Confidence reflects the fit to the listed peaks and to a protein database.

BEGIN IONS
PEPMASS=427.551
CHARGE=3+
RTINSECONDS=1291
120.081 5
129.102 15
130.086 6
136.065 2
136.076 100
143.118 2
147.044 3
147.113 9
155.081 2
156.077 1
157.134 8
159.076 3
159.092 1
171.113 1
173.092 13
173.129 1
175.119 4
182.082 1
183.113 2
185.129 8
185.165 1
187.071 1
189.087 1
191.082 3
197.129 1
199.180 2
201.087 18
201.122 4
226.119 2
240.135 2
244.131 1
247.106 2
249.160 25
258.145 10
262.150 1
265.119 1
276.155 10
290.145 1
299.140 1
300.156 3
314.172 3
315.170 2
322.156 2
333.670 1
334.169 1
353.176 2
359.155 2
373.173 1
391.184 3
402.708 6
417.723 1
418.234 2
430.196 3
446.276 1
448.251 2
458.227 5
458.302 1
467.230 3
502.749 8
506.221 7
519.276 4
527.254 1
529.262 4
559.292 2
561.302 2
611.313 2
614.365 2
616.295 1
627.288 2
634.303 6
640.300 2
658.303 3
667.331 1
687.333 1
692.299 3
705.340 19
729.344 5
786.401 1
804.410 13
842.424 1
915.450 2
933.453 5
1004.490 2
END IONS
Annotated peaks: [(147.113, "y1 +K"), (353.176, "y6^2+"), (804.410, "y7 +V"), (402.708, "y7^2+"), (933.453, "y8 +E"), (467.230, "y8^2+"), (705.340, "b6"), (129.102, "y1-18"), (130.086, "y1-17"), (786.401, "y7-18"), (915.450, "y8-18"), (458.227, "y8-18^2+"), (687.333, "b6-18"), (120.081, "imm(F)")]
Match: FISEVEEKDGK (99%)
Mods: none | Elemental formula: C56H89N13O21 | Monoisotopic mass: 1279.6296 Da | Bond coverage: 5 of 10 | Neutral mass: 1279.631 Da | Order not fixed by the main ion series: F1-S3, E7-G10

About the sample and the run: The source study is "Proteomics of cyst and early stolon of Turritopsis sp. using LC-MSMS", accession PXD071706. Sample conditions: organism: Turritopsis sp; material: cyst; treatment: mechanical injury. Proteins were subjected to digestion with trypsin. Instrument: LTQ Orbitrap, HCD.